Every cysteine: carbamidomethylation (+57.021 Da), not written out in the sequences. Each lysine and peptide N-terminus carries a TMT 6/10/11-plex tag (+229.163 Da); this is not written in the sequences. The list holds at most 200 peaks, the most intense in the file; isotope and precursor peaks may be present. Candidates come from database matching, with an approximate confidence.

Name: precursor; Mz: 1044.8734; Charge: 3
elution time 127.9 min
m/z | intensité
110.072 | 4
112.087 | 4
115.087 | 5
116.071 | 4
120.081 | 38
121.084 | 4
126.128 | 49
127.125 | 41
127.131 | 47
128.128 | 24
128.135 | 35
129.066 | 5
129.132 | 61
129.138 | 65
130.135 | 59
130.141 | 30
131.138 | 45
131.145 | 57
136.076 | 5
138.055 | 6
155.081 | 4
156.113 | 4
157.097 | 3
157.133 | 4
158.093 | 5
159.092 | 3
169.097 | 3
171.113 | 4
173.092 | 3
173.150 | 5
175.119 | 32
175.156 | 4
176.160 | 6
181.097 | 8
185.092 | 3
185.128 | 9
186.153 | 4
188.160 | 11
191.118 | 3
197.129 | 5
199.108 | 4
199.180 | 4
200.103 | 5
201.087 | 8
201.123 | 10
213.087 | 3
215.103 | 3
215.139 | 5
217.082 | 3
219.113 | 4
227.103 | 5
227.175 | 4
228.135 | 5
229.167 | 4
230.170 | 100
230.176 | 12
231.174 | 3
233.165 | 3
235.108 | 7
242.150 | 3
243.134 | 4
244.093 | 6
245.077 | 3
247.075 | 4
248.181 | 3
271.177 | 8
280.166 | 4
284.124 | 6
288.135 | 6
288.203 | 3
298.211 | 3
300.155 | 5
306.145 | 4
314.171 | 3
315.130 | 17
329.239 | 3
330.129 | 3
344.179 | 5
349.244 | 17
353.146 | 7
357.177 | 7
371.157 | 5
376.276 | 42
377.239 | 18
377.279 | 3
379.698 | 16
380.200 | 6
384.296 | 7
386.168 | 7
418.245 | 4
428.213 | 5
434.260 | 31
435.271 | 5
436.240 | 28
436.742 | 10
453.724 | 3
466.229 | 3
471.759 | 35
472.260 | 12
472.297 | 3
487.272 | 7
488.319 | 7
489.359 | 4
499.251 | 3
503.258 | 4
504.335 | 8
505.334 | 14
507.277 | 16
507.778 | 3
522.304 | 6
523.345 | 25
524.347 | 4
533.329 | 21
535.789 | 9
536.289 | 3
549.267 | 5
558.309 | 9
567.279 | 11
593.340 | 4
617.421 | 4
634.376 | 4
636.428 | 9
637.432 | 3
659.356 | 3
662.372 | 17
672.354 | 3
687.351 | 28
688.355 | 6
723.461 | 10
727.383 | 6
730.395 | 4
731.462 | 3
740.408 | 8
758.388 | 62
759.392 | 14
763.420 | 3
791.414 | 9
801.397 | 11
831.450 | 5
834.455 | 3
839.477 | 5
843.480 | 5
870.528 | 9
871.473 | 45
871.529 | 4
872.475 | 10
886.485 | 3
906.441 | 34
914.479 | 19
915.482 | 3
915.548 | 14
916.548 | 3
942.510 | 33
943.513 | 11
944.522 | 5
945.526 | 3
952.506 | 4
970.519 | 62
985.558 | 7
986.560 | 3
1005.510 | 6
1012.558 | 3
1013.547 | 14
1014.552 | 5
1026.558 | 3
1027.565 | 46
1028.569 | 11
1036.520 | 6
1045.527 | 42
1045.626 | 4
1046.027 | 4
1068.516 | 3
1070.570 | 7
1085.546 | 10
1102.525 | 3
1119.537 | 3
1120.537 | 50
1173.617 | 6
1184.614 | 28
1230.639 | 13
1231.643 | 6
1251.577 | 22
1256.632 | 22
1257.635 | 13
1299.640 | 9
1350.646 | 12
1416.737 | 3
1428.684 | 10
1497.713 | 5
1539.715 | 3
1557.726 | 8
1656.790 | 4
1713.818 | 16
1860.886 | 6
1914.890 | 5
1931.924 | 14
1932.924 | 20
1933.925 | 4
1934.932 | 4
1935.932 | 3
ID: EGAAEALAAGADIAEFSVGGMDFSLFK (very high)
Modifications: only the fixed ones | Explained intensity: 49% | From protein: UDP-glucose:glycoprotein glucosyltransferase 1 (UGGT1, Q9NYU2) | Measured neutral mass: 3131.598 Da | Residues the ladder does not order: E1-A3, A11-D12, I13-F16, S17-V18, G20-M21
Ion assignments:
ion	m/z
imm. F	120.081
imm. F isotope	121.084
tag reporter	126.128
tag reporter	127.125
tag reporter	127.131
tag reporter	128.128
tag reporter	128.135
tag reporter	129.132
tag reporter	129.138
tag reporter	130.135
tag reporter	130.141
tag reporter	131.138
tag reporter	131.145
internal GAA	200.103
whole tag	230.170
whole tag isotope	231.174
internal GAD	244.093
internal ADI	300.155
internal EAL	314.171
internal AGAD	315.130
internal GADI	357.177
y1	376.276
y1 isotope	377.279
b3	487.272
y2-H2O	505.334
y2	523.345
y2 isotope	524.347
b4	558.309
y3	636.428
y3 isotope	637.432
a5	659.356
b5	687.351
b5 isotope	688.355
y4	723.461
a6	730.395
b6	758.388
b6 isotope	759.392
a7	843.480
y5	870.528
b7	871.473
y5 isotope	871.529
b7 isotope	872.475
b8	942.510
b8 isotope	943.513
b8 2nd isotope	944.522
b8 3rd isotope	945.526
y6	985.558
y6 isotope	986.560
b9	1013.547
b9 isotope	1014.552
b10	1070.570
y8	1173.617
y9	1230.639
y9 isotope	1231.643
b12	1256.632
b12 isotope	1257.635
y11	1416.737

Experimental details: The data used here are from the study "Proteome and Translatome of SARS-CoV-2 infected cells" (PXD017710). The analysed material came from Homo sapiens. Conditions of this sample: run type: fraction series; material: cells; fraction: 5. Proteins were digested with trypsin. The fragmentation method was HCD, and the measurements were made on Q Exactive HF.